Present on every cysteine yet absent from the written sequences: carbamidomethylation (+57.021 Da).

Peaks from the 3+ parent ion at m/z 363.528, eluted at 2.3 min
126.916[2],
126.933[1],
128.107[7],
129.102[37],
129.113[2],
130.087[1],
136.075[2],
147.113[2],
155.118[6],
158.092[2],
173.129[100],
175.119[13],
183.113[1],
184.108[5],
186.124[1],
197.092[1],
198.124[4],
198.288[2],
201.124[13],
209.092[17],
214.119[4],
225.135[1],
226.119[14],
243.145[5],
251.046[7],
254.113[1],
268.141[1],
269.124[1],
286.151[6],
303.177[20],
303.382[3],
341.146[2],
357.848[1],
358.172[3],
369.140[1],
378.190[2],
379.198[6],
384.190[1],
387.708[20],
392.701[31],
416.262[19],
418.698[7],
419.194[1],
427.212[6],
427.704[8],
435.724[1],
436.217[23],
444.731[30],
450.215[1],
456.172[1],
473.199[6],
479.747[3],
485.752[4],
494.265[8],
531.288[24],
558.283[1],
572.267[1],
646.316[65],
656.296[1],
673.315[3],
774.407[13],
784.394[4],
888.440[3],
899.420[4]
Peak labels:
- 175.119: y1 +R
- 303.177: y2 +Q
- 416.262: y3 +I
- 531.288: y4 +D
- 646.316: y5 +D
- 774.407: y6 +K
- 387.708: y6++
- 444.731: y7++ +N
- 494.265: y8++ +V
- 201.124: b2 +TV
- 558.283: b5 +NKD
- 673.315: b6 +D
- 158.092: y1-NH3
- 286.151: y2-NH3
- 379.198: y6-NH3++
- 435.724: y7-H2O++
- 436.217: y7-NH3++
- 485.752: y8-NH3++
- 183.113: b2-H2O
- 173.129: a2
- 186.124: internal-VN-CO
- 214.119: internal-VN
- 243.145: internal-NK
- 358.172: internal-NKD
- 473.199: internal-NKDD
- 129.113: imm(R)
Putative IDs:
  TVNKDDIQR (99%)
Formula: C44H77N15O17
Theoretical neutral mass: 1087.5622 Da
Share of listed intensity explained: 67%
Neutral mass: 1087.562 Da

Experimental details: Cleavage enzyme: trypsin. Fragmentation = HCD.